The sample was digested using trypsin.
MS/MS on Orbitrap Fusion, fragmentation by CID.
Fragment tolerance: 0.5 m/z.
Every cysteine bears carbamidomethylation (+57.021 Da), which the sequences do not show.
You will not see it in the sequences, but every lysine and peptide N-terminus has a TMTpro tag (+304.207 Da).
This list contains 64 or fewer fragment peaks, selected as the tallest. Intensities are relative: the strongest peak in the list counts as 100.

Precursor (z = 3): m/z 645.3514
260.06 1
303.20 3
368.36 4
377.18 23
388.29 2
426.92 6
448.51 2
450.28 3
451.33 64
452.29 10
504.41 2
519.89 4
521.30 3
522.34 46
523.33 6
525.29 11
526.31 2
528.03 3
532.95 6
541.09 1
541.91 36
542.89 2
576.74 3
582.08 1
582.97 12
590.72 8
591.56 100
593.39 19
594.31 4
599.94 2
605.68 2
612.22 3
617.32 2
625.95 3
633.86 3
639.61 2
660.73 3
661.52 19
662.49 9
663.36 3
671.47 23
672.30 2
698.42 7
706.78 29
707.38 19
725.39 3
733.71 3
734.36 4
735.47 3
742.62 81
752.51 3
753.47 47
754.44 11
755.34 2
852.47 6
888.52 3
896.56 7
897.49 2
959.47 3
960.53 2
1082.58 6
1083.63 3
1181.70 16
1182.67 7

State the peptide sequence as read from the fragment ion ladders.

The precursor's neutral mass is 1933.032 Da, given m/z 645.3514 and charge 3+.

y ladder, read from the C-terminal end, beginning with water plus a proton (19.018):
y1 451.33: +432.31 = K(+304.21)
y2 522.34: +71.01 = A
y3 593.39: +71.05 = A
y4 753.47: +160.08 = C(+57.02)
y5 852.47: +99.00 = V
How far from the last y ion to MH+? 1081.57 = residues not identified by this step

Starting from a proton (1.007), the b series reads from the N-terminus:
b2 525.29: +524.28 = perhaps G + Y, after taking off the terminal +304.21 (order unknown)
b3 612.22: +86.93 = S
b4 725.39: +113.17 = L/I
b6 896.56: +171.17 = perhaps G + N (order unknown)
b7 1082.58: +186.02 = W
b8 1181.70: +99.12 = V

Partial sequence: (524.28 Da)SL(171.17 Da)WVCAAK. I and L are not distinguished.

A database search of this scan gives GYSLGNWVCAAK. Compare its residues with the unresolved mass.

The gap of 524.28 is [TMTpro]-GY, calculated 524.292.
The gap of 171.17 is GN, calculated 171.064.
Total: 1933.038 Da calculated, 1933.032 Da from the precursor.

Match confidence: secure, 99%
Explained peaks:
377.18 → y4^2
426.92 → y5^2
451.33 → y1
452.29 → y1 iso1
504.41 → y2-18
519.89 → y6^2
522.34 → y2
523.33 → y2 iso1
525.29 → b2
526.31 → b2 iso1
541.91 → b7^2
576.74 → y7^2
591.56 → b8^2
593.39 → y3
612.22 → b3
671.47 → b9^2
706.78 → b10^2
725.39 → b4
742.62 → b11^2
753.47 → y4
754.44 → y4 iso1
852.47 → y5
896.56 → b6
897.49 → b6 iso1
1082.58 → b7
1083.63 → b7 iso1
1181.70 → b8
1182.67 → b8 iso1